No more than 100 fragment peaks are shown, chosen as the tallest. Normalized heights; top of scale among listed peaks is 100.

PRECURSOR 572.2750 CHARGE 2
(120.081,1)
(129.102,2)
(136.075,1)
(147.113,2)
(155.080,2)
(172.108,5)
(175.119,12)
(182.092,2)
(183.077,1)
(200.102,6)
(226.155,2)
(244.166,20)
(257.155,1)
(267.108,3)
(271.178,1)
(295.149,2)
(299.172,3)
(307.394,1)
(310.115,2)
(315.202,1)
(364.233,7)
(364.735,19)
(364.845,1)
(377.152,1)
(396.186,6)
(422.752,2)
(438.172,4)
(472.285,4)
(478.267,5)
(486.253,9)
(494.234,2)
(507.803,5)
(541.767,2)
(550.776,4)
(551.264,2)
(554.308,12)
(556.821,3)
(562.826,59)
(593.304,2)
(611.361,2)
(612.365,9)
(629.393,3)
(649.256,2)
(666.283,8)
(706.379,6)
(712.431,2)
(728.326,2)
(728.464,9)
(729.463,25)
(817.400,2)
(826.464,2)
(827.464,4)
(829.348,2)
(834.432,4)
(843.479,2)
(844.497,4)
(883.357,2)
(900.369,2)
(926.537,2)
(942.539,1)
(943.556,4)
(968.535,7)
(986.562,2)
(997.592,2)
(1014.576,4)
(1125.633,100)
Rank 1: [+43.0058]-EHQLDYAPK
Chance of being right: 0.85
Error: -0.2 ppm
Bonds covered: 8 of 8
Residues whose order the peaks leave open: none
Interpreted peaks: y1-H2O (129.102), Imm-Y (136.075), y1 (147.113), y2-H2O (226.155), y2 (244.166), b2 (310.115), y3 (315.202), b3 (438.172), y4 (478.267), y8 2+ (486.253), b4 (551.264), y5 (593.304), b5-NH3 (649.256), b5 (666.283), y6 (706.379), y7-NH3 (817.400), b6 (829.348), y7 (834.432), b7-NH3 (883.357)

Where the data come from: Organisms in this study: Spodoptera frugiperda and Trichoplusia ni. Experimental condition: strain: High Five; material: cells; extract: tryptic peptides, high pH reversed-phase prefractionated; method: MaxQuant Andromeda peak list, HCD FTMS. Protease used: trypsin. Processing: isotope clusters collapsed and converted to charge 1; other peaks left as measured.